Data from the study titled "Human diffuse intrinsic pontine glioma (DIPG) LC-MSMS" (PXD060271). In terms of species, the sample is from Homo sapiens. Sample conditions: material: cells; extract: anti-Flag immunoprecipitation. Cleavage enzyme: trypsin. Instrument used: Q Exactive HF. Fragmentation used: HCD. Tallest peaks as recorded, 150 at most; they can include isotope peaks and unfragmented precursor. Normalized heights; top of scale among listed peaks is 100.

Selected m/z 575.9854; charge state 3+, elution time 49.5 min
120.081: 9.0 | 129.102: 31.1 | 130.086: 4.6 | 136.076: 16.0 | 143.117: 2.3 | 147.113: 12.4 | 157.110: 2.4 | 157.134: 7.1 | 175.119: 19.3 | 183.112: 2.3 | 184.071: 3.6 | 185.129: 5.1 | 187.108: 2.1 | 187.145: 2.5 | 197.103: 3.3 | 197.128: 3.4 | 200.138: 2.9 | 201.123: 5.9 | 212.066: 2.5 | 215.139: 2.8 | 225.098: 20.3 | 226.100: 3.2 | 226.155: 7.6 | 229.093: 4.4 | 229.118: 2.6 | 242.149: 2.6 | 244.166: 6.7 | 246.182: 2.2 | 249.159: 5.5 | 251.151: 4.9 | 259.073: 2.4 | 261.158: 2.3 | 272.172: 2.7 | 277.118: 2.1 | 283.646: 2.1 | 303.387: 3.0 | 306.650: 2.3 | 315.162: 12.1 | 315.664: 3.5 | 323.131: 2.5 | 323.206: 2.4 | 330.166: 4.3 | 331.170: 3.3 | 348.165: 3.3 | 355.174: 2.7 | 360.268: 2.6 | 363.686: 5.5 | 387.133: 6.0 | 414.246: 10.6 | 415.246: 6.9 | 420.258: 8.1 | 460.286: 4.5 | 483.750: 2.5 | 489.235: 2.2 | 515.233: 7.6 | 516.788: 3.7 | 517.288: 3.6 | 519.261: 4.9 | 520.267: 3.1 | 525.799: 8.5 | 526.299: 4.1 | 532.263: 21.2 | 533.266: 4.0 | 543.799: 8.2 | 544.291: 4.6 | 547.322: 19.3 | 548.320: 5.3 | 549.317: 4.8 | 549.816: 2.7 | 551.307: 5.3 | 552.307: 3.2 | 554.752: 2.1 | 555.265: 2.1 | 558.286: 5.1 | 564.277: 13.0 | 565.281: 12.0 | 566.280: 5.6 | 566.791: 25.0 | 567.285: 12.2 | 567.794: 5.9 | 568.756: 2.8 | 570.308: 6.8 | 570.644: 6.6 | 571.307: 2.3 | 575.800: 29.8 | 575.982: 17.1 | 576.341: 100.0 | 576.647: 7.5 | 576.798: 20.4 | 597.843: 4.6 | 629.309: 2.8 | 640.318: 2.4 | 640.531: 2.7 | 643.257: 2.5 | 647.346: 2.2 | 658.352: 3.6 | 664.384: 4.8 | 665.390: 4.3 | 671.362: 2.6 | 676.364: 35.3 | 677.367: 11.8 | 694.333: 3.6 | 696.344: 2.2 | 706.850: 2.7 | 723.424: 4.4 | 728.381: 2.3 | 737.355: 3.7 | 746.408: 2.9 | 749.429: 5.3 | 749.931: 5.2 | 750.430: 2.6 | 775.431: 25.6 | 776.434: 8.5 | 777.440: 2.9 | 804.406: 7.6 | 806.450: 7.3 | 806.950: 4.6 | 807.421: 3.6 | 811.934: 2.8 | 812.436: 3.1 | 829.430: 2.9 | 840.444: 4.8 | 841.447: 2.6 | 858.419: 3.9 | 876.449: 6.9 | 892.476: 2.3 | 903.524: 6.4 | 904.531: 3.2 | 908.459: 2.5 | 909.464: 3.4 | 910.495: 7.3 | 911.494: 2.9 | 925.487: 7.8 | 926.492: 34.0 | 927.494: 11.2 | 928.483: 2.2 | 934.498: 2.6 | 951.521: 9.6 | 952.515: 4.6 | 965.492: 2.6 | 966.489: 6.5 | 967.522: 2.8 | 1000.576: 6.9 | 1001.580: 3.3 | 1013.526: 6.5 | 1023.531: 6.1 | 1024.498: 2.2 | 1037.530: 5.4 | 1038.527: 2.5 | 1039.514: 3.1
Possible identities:
1. NNFRPPPKVESSVVR - 99%
Chemical formula: C76H124N24O22; Cleavages seen: 11 of 14; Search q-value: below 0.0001; Protein: Dimethyladenosine transferase (DIMT1, Q9UNQ2); Protein positions: 194-208; Organism: Homo sapiens; Precursor neutral mass: 1724.934 Da; Order taken from the database: F3-R4, S12-V14
Assignments:
- 120.081: F immonium
- 157.110: y(1)-H2O
- 175.119: y(1)
- 212.066: b(2)-NH3
- 229.093: b(2)
- 306.650: b(5)-NH3 2+
- 315.162: b(5) 2+
- 315.664: b(5) 2+ 13C
- 323.206: int. PPK
- 330.166: y(6)-NH3 2+
- 348.165: a(3)
- 355.174: b(6)-NH3 2+
- 363.686: b(6) 2+
- 420.258: int. PPPK
- 460.286: y(4)
- 515.233: b(4)-NH3
- 516.788: b(9)-H2O 2+
- 517.288: b(9)-H2O 2+ 13C
- 525.799: b(9) 2+
- 526.299: b(9) 2+ 13C
- 532.263: b(4)
- 533.266: b(4) 13C
- 547.322: y(5)
- 548.320: y(5) 13C
- 570.308: precursor-NH3 3+
- 570.644: precursor-NH3 3+ 13C
- 575.982: precursor 3+
- 597.843: y(11) 2+
- 629.309: b(5)
- 658.352: y(6)-H2O
- 676.364: y(6)
- 677.367: y(6) 13C
- 749.429: y(13) 2+
- 749.931: y(13) 2+ 13C
- 750.430: y(13) 2+ 13C2
- 775.431: y(7)
- 776.434: y(7) 13C
- 777.440: y(7) 13C2
- 806.450: y(14) 2+
- 806.950: y(14) 2+ 13C
- 903.524: y(8)
- 904.531: y(8) 13C
- 934.498: b(8)-NH3
- 951.521: b(8)
- 1000.576: y(9)
- 1001.580: y(9) 13C